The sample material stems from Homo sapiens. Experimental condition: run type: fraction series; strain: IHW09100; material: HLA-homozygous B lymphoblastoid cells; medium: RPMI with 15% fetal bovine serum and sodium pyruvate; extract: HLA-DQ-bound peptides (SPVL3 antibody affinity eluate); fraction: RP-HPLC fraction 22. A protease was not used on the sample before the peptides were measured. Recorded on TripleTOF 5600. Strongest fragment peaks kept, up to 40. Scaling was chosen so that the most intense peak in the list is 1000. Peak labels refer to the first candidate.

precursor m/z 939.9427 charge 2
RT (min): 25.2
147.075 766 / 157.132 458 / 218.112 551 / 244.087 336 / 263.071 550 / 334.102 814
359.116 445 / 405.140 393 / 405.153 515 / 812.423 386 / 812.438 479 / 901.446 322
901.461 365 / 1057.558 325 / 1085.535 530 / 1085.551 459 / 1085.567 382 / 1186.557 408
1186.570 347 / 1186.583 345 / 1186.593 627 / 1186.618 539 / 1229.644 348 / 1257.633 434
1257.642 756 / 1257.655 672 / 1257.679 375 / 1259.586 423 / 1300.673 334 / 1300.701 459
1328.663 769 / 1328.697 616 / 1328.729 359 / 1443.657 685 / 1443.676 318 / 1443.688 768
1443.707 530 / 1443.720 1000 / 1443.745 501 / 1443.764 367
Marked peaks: y1 at 147.08, y2 at 218.11, b7 at 812.42, b9 at 1085.54, b10 at 1186.58, b11 at 1257.63, b12 at 1328.66, b13 at 1443.69, a2 at 157.13, a12 at 1300.67, int. ADM[Oxidation] at 334.10, int. NED at 359.12, int. AADM[Oxidation] at 405.14
Proposed peptide: ALNEDLRSWTAADM[Oxidation]AAQ
Assignment confidence: 99%
PTMs: oxidation on M14
Calculated monoisotopic mass: 1877.8578 Da
Matched intensity: 35%
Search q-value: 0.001
Neutral mass: 1877.871 Da